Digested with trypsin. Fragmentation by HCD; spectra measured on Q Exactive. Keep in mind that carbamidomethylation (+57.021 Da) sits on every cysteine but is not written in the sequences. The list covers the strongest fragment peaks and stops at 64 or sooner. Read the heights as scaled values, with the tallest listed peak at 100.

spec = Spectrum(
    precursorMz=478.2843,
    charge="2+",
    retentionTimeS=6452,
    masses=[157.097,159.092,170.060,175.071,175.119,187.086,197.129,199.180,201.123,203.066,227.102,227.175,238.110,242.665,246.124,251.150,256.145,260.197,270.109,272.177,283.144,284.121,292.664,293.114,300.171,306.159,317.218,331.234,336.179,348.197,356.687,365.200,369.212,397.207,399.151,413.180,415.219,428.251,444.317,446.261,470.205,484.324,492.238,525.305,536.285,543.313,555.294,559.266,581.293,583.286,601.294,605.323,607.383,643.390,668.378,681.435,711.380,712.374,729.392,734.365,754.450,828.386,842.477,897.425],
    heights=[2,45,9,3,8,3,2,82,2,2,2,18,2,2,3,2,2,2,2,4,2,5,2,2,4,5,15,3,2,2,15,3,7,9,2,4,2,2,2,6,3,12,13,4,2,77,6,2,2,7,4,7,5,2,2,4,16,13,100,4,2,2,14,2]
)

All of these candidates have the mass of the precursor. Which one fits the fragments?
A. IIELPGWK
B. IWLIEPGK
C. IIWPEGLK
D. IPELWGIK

Option C, IIWPEGLK.

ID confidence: 99%
Peak labels: immonium W at 159.092 | a2 at 199.180 | PE internal at 227.102 | b2 at 227.175 | y2 at 260.197 | IW-CO internal at 272.177 | IW internal at 300.171 | y3 at 317.218 | y6-NH3++ at 356.687 | y6++ at 365.200 | PEGL internal at 397.207 | WPE internal at 413.180 | y4-H2O at 428.251 | y4 at 446.261 | WPEG internal at 470.205 | y5-H2O at 525.305 | y5 at 543.313 | y6-H2O at 711.380 | y6 at 729.392 | y7 at 842.477